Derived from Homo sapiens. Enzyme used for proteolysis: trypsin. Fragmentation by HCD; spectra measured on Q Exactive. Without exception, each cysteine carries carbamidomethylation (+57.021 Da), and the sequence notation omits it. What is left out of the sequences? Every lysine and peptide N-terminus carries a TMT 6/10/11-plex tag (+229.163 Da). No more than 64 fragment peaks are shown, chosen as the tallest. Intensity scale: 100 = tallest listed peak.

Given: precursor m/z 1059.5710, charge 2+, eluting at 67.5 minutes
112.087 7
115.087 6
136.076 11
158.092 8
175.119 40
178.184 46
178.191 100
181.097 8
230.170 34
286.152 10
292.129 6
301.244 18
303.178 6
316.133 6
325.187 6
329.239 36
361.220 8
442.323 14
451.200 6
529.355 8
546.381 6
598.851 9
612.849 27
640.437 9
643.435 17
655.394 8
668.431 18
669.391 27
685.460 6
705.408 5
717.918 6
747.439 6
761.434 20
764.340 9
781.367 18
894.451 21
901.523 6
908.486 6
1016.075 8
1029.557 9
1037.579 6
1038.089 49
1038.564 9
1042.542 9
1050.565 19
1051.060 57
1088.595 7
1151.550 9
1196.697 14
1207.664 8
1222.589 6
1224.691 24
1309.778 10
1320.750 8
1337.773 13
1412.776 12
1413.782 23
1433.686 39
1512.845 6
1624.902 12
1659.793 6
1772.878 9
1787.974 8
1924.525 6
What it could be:
1. VLSRPNAQELPSMYQR	99%
Theoretical neutral mass: 2117.1254 Da | Precursor error: +0.9 ppm | Bond coverage: 12 of 15 | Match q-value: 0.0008 | Source protein: Prohibitin-2 (PHB2, Q99623) | Protein positions: 108-123 | Precursor neutral mass: 2117.127 Da
Assigned peaks: R-NH3 immonium = 112.087, Y immonium = 136.076, y_1-NH3 = 158.092, y_1 = 175.119, tag ion = 230.170, y_2-NH3 = 286.152, internal YQ = 292.129, a_1 = 301.244, y_2 = 303.178, internal PSM = 316.133, b_1 = 329.239, b_2 = 442.323, b_3 = 529.355, b_9++ = 612.849, b_4-NH3 = 668.431, b_10++ = 669.391, b_4 = 685.460, b_11++ = 717.918, b_12++ = 761.434, y_6-NH3 = 764.340, y_6 = 781.367, y_7 = 894.451, b_14++ = 908.486, precursor-H2O++ = 1050.565, precursor-NH3++ = 1051.060, y_9 = 1151.550, a_9 = 1196.697, b_9-NH3 = 1207.664, y_10 = 1222.589, b_9 = 1224.691, a_10 = 1309.778, b_10-NH3 = 1320.750, b_10 = 1337.773, y_12 = 1433.686, y_14-NH3 = 1659.793, y_15-NH3 = 1772.878